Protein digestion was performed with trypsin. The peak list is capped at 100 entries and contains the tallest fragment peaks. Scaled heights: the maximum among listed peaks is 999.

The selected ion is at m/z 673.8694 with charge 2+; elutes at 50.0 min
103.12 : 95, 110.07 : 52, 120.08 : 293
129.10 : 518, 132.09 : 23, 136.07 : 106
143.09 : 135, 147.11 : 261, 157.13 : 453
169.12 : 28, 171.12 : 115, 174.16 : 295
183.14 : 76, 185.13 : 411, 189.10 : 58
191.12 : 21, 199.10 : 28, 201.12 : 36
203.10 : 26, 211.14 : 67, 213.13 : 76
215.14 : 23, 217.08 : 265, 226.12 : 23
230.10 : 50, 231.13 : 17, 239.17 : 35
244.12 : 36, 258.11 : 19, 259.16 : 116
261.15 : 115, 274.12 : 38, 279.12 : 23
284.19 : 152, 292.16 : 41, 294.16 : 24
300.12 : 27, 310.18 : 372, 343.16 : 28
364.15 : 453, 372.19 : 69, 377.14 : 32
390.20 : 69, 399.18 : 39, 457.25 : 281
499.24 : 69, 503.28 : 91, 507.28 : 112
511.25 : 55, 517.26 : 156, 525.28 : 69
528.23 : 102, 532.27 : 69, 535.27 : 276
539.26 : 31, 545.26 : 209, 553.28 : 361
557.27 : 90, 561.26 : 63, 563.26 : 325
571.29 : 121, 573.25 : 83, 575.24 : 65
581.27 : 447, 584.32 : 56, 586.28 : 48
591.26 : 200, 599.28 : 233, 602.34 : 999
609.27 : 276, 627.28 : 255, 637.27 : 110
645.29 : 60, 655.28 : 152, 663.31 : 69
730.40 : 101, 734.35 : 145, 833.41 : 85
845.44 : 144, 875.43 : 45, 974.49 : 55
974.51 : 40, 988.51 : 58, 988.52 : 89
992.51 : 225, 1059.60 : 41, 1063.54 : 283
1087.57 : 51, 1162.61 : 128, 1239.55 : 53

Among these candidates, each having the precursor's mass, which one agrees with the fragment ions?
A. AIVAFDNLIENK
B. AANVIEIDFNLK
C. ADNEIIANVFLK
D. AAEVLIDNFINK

A, namely AIVAFDNLIENK. Counting the matched b and y ions gives 10 for A, 1 for B, 1 for C and 2 for D.

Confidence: high
Fragment annotation:
- 120.08: imm. F
- 129.10: y1-H2O+
- 147.11: y1+
- 157.13: a2+
- 244.12: y2-NH3+
- 261.15: y2+
- 372.19: y3-H2O+
- 390.20: y3+
- 503.28: y4+
- 532.27: y9++
- 730.40: y6+
- 845.44: y7+
- 974.49: y8-H2O+
- 992.51: y8+
- 1063.54: y9+
- 1162.61: y10+